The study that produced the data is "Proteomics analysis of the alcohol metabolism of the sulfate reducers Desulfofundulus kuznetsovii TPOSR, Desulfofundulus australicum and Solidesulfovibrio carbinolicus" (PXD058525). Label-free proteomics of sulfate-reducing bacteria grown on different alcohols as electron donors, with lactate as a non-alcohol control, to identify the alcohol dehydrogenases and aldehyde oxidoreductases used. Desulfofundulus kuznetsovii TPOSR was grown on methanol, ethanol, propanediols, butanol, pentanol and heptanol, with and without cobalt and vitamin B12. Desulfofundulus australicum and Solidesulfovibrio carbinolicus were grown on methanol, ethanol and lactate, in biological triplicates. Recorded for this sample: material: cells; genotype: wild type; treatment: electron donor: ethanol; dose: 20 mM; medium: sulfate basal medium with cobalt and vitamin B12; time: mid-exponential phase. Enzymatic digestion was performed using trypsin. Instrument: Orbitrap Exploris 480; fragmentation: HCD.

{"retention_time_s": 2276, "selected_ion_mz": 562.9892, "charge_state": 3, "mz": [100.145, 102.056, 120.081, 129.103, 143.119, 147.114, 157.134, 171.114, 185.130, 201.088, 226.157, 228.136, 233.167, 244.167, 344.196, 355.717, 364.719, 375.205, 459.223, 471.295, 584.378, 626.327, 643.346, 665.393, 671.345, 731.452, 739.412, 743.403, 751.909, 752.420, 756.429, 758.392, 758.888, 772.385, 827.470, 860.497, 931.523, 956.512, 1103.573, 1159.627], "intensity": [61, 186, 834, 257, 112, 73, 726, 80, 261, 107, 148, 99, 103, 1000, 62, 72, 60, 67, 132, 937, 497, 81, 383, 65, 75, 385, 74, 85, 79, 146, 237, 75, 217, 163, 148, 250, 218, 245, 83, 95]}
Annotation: imm. E (102.06) | imm. F (120.08) | y1-H2O (129.10) | internal LG-CO (143.12) | y1 (147.11) | a2 (157.13) | internal LG (171.11) | b2 (185.13) | internal AE (201.09) | y2-H2O (226.16) | internal LGG (228.14) | y2 (244.17) | internal TNK (344.20) | internal FLGG (375.21) | internal TNKD (459.22) | y5 (471.30) | y6 (584.38) | b6-NH3 (626.33) | b6 (643.35) | y7 (731.45) | b7-NH3 (739.41) | y14-NH3++ (743.40) | y14++ (751.91) | b7 (756.43) | b8 (827.47) | y8 (860.50) | y9 (931.52) | b9 (956.51) | b10 (1103.57) | y11 (1159.63)
Likeliest peptide: ALTNKDIAEFLGGLPK (99%)
Mods: none
Theoretical neutral mass: 1685.9352 Da
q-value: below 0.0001
From protein: Nitrogen fixation protein NifU (nifU, A0A4P6HJT1)
Residues: 85-100
Measured neutral mass: 1685.946 Da